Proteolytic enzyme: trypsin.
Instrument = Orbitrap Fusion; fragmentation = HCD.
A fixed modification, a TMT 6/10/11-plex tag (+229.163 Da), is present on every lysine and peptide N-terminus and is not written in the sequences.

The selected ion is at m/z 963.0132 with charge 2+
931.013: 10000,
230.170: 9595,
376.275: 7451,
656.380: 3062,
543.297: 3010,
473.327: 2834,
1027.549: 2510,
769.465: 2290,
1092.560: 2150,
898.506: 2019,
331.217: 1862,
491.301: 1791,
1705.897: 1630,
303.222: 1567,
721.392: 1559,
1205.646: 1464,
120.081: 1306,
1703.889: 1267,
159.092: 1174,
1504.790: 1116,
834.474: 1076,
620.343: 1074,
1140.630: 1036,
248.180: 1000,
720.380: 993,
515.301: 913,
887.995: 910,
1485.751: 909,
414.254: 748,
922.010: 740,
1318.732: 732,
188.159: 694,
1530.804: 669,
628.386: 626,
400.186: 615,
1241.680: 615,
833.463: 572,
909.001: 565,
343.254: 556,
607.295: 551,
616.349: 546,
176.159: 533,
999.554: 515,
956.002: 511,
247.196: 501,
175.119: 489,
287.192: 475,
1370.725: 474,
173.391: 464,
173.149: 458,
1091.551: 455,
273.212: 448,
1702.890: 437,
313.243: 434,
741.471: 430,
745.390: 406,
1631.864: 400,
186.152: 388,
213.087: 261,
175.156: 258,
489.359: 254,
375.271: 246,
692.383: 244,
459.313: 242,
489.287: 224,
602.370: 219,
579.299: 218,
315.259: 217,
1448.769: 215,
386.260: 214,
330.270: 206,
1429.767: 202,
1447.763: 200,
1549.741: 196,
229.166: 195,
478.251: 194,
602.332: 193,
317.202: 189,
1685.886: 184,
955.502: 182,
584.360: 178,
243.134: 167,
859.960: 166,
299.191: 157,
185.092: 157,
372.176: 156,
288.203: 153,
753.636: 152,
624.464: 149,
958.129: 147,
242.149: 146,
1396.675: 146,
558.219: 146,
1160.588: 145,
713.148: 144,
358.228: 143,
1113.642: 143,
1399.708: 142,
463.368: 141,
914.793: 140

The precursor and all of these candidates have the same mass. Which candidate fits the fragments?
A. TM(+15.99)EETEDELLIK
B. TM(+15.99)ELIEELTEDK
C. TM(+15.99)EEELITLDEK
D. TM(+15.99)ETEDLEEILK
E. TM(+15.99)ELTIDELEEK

B.

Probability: 99%
Peak labels: y1 376.275; y2 491.301; y3 620.343; y4 721.392; y5 834.474; y7 1092.560; y8 1205.646; y9 1318.732; y10 1447.763; b1 331.217; b2 478.251; b3 607.295; b4 720.380; b5 833.463; b7 1091.551; b11 1549.741; y3-H2O 602.332; y10-H2O 1429.767; y11-CH4SO 1530.804; b2-CH4SO 414.254; b3-CH4SO 543.297; b4-CH4SO 656.380; b5-CH4SO 769.465; b6-CH4SO 898.506; b7-CH4SO 1027.549; b8-CH4SO 1140.630; b9-CH4SO 1241.680; b10-CH4SO 1370.725; b11-CH4SO 1485.751; a1 303.222; a3 579.299; a4 692.383; prec-CH4SO++ 931.013; internal-IEE 372.176; cleaved tag 230.170; y10 isotope 1448.769